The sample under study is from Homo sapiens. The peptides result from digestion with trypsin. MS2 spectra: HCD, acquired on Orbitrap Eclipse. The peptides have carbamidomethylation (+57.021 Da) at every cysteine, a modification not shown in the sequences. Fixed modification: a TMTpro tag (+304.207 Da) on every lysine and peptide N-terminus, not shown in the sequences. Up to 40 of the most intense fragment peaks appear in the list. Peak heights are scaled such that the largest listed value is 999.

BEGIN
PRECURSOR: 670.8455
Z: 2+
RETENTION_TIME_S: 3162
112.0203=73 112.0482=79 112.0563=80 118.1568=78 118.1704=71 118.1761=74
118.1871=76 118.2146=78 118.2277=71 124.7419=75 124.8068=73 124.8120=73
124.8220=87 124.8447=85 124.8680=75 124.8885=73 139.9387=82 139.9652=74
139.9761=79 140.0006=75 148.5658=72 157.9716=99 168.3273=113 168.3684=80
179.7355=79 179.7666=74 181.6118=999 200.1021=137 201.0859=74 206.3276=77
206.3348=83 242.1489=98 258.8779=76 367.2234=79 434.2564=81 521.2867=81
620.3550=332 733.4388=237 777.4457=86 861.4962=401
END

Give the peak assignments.
200.1021 (y2-H2O), 201.0859 (y2-NH3), 434.2564 (b1), 521.2867 (b2), 620.3550 (b3), 733.4388 (b4), 861.4962 (b5)

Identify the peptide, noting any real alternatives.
{"ESVLQMMQA": 0.98}

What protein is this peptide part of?
Lon protease homolog, mitochondrial (LONP1, P36776), residues 312 to 320.